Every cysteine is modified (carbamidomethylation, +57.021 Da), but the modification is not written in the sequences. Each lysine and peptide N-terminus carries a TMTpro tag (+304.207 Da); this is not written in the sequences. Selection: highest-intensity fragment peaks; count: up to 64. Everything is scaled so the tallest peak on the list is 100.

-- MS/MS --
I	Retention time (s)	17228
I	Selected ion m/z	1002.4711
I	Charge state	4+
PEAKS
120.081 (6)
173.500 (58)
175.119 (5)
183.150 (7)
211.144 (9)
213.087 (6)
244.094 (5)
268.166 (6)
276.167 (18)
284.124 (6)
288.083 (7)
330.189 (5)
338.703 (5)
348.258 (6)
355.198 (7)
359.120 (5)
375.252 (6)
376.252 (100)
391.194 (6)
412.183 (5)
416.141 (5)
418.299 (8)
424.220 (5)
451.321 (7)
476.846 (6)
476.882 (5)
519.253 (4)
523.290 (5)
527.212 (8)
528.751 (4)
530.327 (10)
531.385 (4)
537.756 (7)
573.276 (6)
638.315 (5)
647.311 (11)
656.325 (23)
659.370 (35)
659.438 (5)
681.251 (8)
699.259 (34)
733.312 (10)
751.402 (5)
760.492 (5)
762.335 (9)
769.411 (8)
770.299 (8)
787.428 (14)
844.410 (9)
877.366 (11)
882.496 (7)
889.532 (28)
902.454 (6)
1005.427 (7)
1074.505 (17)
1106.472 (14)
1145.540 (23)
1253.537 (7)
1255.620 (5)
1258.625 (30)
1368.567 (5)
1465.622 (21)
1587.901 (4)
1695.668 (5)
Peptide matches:
1) APGEQDGDALPLGSSVDILATDDPDFTQDDQQDTR, 99%
Precursor mass error: +0.7 ppm | From protein: DNA replication licensing factor MCM3 (Mcm3, P25206) | Location: 509-543 | Species: Mus musculus | Residues whose order the peaks leave open: P2-G3, G7-D8, P11-T21
Annotated peaks:
376.252 b1
659.370 b4
1258.625 b10
1145.540 b9
1465.622 y12
276.167 y2
1074.505 b8
1106.472 y9
787.428 b5
647.311 y5
877.366 y7
733.312 y12²⁺
530.327 b3
211.144 int LP
762.335 y6
527.212 int PGEQD
769.411 b5-H2O
288.083 int DGD
1253.537 y10
183.150 int LP-CO
1005.427 y8
355.198 int PLGS
391.194 y3
902.454 b6
284.124 int PGE
268.166 int PLG
348.258 a1
120.081 F immonium
213.087 int DP
412.183 int PGEQ
175.119 y1
359.120 int QDD
244.094 int QD
1368.567 y11
1695.668 y14
416.141 int QDGD
519.253 y4

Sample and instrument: Organism: Mus musculus. Proteins were digested with trypsin. Instrument: Orbitrap Fusion; fragmentation: HCD.